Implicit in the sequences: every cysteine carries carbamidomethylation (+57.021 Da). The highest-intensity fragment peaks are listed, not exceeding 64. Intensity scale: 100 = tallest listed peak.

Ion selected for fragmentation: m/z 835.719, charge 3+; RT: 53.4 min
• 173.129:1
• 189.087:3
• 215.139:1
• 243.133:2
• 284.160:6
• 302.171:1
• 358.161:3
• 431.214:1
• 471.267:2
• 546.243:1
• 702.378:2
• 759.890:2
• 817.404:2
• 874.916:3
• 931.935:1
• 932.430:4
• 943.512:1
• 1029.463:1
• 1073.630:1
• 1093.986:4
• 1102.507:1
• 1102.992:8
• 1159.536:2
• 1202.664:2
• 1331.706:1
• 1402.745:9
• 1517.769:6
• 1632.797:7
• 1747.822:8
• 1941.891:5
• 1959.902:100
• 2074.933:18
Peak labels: b2 189.087 | int(IE-CO) 215.139 | int(IE) 243.133 | b3-H2O 284.160 | b3 302.171 | int(IED) 358.161 | b4 431.214 | y5 471.267 | b5 546.243 | y17²⁺ 931.935 | y9-NH3 943.512 | y19-NH3²⁺ 1029.463 | y10 1073.630 | y20-NH3²⁺ 1093.986 | y11 1202.664 | y12 1331.706 | y13 1402.745 | y14 1517.769 | y15 1632.797 | y16 1747.822 | y18-H2O 1941.891 | y18 1959.902 | y19 2074.933
Ranked matches:
#1 TSIEDPDDDDAEEIFVSRPAGAR: 0.99
PTMs: none | Theoretical neutral mass: 2504.1303 Da | Explained intensity: 88% | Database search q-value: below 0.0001 | Observed mass: 2504.135 Da | Order not fixed by the main ion series: T1-S2, I14-R18, P19-R23

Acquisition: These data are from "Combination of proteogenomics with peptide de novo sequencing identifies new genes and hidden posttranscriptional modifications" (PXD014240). This sample is of Sordaria macrospora origin. Protein digestion was performed with trypsin.